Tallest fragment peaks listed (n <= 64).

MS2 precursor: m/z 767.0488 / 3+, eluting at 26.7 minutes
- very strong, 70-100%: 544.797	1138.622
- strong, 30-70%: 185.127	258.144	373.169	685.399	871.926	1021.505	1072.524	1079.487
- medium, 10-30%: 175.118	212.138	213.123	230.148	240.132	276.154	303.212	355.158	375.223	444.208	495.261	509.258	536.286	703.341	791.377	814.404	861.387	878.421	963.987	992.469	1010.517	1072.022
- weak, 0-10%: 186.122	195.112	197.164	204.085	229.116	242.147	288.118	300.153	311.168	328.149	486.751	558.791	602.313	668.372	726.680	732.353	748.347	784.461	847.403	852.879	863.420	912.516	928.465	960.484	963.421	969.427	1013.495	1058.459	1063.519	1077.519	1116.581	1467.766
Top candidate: (cam)-VTDAIDC(cam)GSGKPEQVPLGDRK 85%
Modifications: carbamidomethylation on the N-terminus and carbamidomethylation on C7; Share of listed intensity explained: 55%; Backbone bonds with an ion: 12 of 20; Taxon: Phaeodactylum tricornutum; Precursor neutral mass: 2298.125 Da; Residues whose order the peaks leave open: G8-K11, P12-E13, P16-D19, R20-K21
Peak annotations:
- y2, 303.212
- y6, 685.399
- y7, 784.461
- y8, 912.516
- y10, 1138.622
- y14, 1467.766
- y15²⁺, 814.404
- y16²⁺, 871.926
- y17²⁺, 928.465
- y18²⁺, 963.987
- y19²⁺, 1021.505
- y20²⁺, 1072.022
- b2, 258.144
- b3, 373.169
- b4, 444.208
- y6-NH3, 668.372
- y16-NH3²⁺, 863.420
- y20-NH3²⁺, 1063.519
- b2-H2O, 240.132
- b3-H2O, 355.158
- b16-H2O²⁺, 847.403
- a2, 230.148
- internal AI, 185.127
- internal GK, 186.122
- internal ID, 229.116
- internal TDA, 288.118
- internal DAI, 300.153
- y20²⁺+i, 1072.524

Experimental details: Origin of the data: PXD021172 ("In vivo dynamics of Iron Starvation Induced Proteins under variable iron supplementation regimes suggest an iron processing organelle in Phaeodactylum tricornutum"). The sample is from Phaeodactylum tricornutum. Experimental condition: material: cells. Digestion enzyme: trypsin. For these measurements the instrument was Q Exactive Plus.